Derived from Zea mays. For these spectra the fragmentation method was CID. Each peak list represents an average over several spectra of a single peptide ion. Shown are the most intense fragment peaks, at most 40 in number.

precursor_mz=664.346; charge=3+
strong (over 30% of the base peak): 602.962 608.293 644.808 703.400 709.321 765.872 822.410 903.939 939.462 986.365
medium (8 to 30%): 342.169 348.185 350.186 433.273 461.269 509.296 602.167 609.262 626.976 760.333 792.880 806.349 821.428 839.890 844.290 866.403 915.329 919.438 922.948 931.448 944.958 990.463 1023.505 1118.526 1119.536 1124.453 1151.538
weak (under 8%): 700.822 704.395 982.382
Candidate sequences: {"LAYLIEHQSDREEFLK": 0.99}
Intensity explained: 71%
Cleavages seen: 12 of 15
Peak identities: b(3) = 348.185, a(4) = 433.273, b(4) = 461.269, y(14) 3+ = 602.962, y(10) 2+ = 644.808, y(11)-NH3 2+ = 700.822, b(6) = 703.400, b(6) isotope = 704.395, y(11) 2+ = 709.321, y(12) 2+ = 765.872, b(13) 2+ = 792.880, y(6) = 821.428, y(13) 2+ = 822.410, b(14) 2+ = 866.403, y(14) 2+ = 903.939, y(7)-NH3 = 919.438, b(15) 2+ = 922.948, y(15) 2+ = 939.462, y(8) = 1023.505, y(9) = 1151.538